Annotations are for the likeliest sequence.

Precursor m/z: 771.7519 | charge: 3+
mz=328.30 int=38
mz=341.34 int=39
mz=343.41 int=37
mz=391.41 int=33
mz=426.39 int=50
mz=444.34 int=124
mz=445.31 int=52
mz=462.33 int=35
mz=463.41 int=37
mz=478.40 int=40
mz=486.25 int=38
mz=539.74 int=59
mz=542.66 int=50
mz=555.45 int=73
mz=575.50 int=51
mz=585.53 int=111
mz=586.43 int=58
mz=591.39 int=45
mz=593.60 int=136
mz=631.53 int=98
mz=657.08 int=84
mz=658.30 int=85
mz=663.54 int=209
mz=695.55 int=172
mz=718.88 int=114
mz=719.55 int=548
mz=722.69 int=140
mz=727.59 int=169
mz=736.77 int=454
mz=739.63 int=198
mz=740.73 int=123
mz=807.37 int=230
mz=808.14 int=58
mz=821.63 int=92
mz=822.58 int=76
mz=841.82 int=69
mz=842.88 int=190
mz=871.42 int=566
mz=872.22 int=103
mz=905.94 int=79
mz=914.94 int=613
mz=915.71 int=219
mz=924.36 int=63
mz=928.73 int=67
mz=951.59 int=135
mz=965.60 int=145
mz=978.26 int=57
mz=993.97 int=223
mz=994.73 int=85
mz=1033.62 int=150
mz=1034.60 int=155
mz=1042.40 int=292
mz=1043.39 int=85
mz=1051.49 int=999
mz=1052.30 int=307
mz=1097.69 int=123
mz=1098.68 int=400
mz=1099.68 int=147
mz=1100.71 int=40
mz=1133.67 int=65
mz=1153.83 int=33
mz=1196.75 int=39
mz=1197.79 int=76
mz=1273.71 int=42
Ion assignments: {"585.53": "y6", "807.37": "y16++", "842.88": "y17++", "871.42": "y18++", "914.94": "y19++", "993.97": "y21++", "1051.49": "y22++", "328.30": "b3", "486.25": "b5", "736.77": "b16++", "1034.60": "b22++", "591.39": "y12-H2O++", "1098.68": "y23-H2O++"}
Proposed peptide: VIDGTSGATLQASALSAK(+57.02)PGGQVK - 60%; or anything else - 40%
Neutral mass: 2312.234 Da

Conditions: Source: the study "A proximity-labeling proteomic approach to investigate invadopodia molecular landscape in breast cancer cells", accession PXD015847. Origin (species): Homo sapiens. Sample details: strain: MDA-MB-231; material: cells; extract: avidin pulldown of biotinylated proteins. Cleaved with trypsin. Data were collected on LTQ Orbitrap Velos. Fragment m/z values are accurate only to about 0.5.